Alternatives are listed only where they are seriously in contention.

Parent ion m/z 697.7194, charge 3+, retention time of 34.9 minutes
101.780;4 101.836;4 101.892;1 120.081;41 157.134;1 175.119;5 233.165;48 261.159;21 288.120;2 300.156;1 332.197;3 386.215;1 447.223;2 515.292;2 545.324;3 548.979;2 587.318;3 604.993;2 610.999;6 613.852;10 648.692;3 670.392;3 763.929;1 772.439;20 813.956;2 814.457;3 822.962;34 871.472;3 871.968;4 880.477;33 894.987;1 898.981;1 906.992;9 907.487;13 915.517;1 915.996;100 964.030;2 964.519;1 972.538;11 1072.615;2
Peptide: FLADTFGLHSLSTGSLLRR
Match probability: 0.99
PTMs: none; Molecular formula: C94H151N27O27; Theoretical neutral mass: 2090.1273 Da; Error: +4.3 ppm; Matched intensity: 95%; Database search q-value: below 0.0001; Protein: Adenylate kinase (adk, B2UQN1); Organism: Akkermansia muciniphila; Measured neutral mass: 2090.136 Da
Peak annotations:
immonium F 120.08
y1 175.12
a2 233.17
b2 261.16
internal ADT 288.12
internal LAD 300.16
b3 332.20
b4 447.22
y10 2+ 545.32
y16 3+ 587.32
y17 3+ 611.00
y11 2+ 613.85
y18 3+ 648.69
y12 2+ 670.39
y14-NH3 2+ 763.93
y14 2+ 772.44
y15-H2O 2+ 813.96
y15-H2O 2+ M+1 814.46
y15 2+ 822.96
y16-H2O 2+ 871.47
y16-H2O 2+ M+1 871.97
y16 2+ 880.48
y17-H2O 2+ 906.99
y17-NH3 2+ 907.49
y17 2+ 916.00
y18-NH3 2+ 964.03
y18 2+ 972.54
y10-NH3 1072.62

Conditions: The biological source of the sample is Akkermansia muciniphila ATCC BAA-835. Recorded for this sample: strain: MucT (ATCC BAA-835); material: cells; medium: basal medium; treatment: vehicle control; time: 21 h. Protease: trypsin. Instrument = Orbitrap Exploris 480; fragmentation = HCD.